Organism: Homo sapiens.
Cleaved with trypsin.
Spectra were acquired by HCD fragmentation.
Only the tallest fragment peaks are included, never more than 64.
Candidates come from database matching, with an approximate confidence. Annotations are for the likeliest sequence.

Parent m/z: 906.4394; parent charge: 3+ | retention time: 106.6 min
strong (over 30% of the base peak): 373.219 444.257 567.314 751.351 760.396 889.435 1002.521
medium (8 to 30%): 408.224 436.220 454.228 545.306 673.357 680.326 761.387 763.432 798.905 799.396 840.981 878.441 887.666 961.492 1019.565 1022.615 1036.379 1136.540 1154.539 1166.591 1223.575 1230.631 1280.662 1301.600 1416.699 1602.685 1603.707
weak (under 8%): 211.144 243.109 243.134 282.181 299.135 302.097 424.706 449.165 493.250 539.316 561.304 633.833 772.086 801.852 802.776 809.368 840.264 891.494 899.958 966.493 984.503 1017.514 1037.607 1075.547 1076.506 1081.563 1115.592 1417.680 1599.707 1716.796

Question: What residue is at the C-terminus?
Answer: Arginine, i.e. R.

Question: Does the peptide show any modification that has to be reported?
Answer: Yes. Modification list: oxidation on M10.

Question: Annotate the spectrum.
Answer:
y3 373.219
y8 889.435
y7 760.396
b6 567.314
y9 1002.521
y4 444.257
b11 1154.539
b8 763.432
b5 454.228
y5 545.306
b15 1602.685
y6 673.357
y13 1416.699
b12 1301.600
b5-18 436.220
y11 1230.631
b11-18 1136.540
b10-64 961.492
b3 282.181
b2 211.144
a6 539.316
y10 1115.592
int LE 243.134
int FGED 449.165
int GED 302.097
y9-17^2+ 493.250
y9-18 984.503

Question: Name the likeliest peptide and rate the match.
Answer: PLAGDLPVDM(ox)EFGEDLLESQTAPTR
Posterior probability: 0.99

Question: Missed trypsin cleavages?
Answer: Zero.